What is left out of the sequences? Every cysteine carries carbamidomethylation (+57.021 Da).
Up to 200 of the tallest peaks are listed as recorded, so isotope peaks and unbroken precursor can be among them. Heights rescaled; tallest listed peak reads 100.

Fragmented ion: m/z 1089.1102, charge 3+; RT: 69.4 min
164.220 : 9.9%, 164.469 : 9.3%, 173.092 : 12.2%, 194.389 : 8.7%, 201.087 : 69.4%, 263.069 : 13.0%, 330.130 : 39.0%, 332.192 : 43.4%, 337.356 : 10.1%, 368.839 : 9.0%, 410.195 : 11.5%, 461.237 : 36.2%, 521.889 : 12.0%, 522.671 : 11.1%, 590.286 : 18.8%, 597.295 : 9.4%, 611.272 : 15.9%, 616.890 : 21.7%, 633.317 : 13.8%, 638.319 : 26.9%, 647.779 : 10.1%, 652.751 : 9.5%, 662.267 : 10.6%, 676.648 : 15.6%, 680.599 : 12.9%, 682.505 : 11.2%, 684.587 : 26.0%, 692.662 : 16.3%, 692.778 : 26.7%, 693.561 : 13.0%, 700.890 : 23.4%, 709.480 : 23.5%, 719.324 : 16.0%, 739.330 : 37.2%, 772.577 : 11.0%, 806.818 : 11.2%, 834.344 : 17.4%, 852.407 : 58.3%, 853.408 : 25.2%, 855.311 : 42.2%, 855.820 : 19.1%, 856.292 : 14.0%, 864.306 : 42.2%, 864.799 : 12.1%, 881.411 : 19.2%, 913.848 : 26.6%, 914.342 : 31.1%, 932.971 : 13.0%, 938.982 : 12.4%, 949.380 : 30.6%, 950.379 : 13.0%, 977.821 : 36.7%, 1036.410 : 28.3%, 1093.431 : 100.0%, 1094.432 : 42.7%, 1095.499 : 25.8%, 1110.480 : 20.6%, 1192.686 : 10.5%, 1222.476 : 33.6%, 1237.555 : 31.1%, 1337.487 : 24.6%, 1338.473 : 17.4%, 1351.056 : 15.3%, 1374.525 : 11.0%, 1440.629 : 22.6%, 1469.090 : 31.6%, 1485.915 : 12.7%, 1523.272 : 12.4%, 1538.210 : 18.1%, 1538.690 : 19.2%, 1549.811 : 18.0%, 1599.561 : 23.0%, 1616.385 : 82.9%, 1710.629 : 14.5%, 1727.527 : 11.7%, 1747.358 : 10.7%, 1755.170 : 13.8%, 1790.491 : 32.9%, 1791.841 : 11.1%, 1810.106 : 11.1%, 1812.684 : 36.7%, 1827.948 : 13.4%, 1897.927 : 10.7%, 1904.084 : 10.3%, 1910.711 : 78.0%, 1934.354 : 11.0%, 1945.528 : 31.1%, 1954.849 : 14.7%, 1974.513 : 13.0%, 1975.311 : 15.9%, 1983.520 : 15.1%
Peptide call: AEEPPSQLDQDTQVQDM[Oxidation]DEGSDDEEEGQK
Estimated probability: 0.99
Mods: oxidation on M17
Elemental formula: C128H197N35O63S
Monoisotopic mass: 3264.3008 Da
Precursor error: +2.4 ppm
Intensity explained: 44%
Bond coverage: 19 of 28
From protein: Splicing factor 3A subunit 1 (SF3A1, Q15459)
Organism: Homo sapiens
Neutral mass: 3264.309 Da
Order not shown by the fragments: A1-E2, P4-S6, D9-Q10, D11-Q13, D16-M17, G27-K29
Identified fragments: 173.092 -> a_2; 201.087 -> b_2; 330.130 -> b_3; 332.192 -> y_3; 461.237 -> y_4; 590.286 -> y_5; 611.272 -> b_6; 638.319 -> int PPSQLD; 719.324 -> y_6; 739.330 -> b_7; 834.344 -> y_7; 852.407 -> b_8; 853.408 -> b_8 isotope; 855.311 -> y_15-H2O++; 864.306 -> y_15++; 913.848 -> y_16++; 914.342 -> y_16++ isotope; 949.380 -> y_8; 950.379 -> y_8 isotope; 1036.410 -> y_9; 1093.431 -> y_10; 1094.432 -> y_10 isotope; 1095.499 -> b_10; 1222.476 -> y_11; 1337.487 -> y_12; 1538.690 -> b_14; 1599.561 -> y_14

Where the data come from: The sample analysed here came from Homo sapiens. Sample details: strain: Kit225; material: T-cells; silac mix: unstimulated (light), IL-2 5 min (medium), IL-15 5 min (heavy); method: triple SILAC, Q Exactive; extract: phosphotyrosine immunoprecipitation, TiO2 phosphopeptide enrichment. Enzyme used for proteolysis: trypsin. Fragment ions were generated by HCD.